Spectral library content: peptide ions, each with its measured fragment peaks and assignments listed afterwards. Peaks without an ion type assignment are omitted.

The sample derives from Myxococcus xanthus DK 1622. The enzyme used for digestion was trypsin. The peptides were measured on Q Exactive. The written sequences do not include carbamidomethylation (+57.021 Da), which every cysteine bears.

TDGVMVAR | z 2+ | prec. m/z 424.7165
> 72.082=602 imm. V
> 74.061=999 a1
> 88.040=62 imm. D
> 104.053=194 imm. M
> 158.092=63 y1-NH3
> 175.119=366 y1
> 199.071=89 b2-H2O
> 217.082=132 b2
> 229.130=75 y2-NH3
> 246.156=122 y2
> 272.125=51 internal-DGV
> 274.103=77 b3
> 345.225=197 y3
> 476.265=588 y4
> 575.332=148 y5
> 632.356=276 y6
> 747.382=272 y7
ID confidence: 0.99